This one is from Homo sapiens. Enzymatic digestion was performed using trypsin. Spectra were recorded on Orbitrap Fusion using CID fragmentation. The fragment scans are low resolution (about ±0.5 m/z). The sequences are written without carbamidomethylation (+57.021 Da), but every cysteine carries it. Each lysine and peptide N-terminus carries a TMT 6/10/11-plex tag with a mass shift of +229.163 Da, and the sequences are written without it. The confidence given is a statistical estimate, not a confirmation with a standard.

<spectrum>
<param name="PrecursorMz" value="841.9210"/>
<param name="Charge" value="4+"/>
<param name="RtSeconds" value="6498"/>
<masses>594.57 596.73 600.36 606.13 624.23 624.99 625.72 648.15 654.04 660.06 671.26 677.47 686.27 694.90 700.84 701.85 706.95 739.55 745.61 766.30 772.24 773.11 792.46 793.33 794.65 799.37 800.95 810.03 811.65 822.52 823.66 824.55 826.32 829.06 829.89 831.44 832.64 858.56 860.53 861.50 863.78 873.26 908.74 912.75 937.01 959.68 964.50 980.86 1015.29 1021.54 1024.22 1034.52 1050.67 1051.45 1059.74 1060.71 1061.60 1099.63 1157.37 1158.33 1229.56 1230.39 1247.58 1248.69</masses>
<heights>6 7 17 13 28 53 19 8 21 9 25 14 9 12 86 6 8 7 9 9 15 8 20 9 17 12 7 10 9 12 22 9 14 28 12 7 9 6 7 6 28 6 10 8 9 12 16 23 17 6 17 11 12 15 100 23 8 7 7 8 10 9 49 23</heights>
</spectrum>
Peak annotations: 792.46 y7, 964.50 y9 +TA, 1051.45 y10 +S, 1247.58 y12 +PV, 745.61 b5, 873.26 b14++, 908.74 b15++ +A, 937.01 b16++ +G, 980.86 b17++ +S, 1024.22 b18++ +S, 1059.74 b19++ +A, 1034.52 y10-NH3, 793.33 y7 M+1, 1248.69 y12 M+1
Peptide call: FVGVIPQYHSSVNSAGSSAPVSTANSTEDAR
Match probability: 90%
Modified residues: only the fixed ones | Precursor error: +0.4 ppm | Intensity explained: 30% | Backbone bonds with an ion: 10 of 30 | Taxon: Homo sapiens | Observed mass: 3363.655 Da | Residues whose order the peaks leave open: F1-I5, P6-S14, P20-V21, T23-A24, N25-R31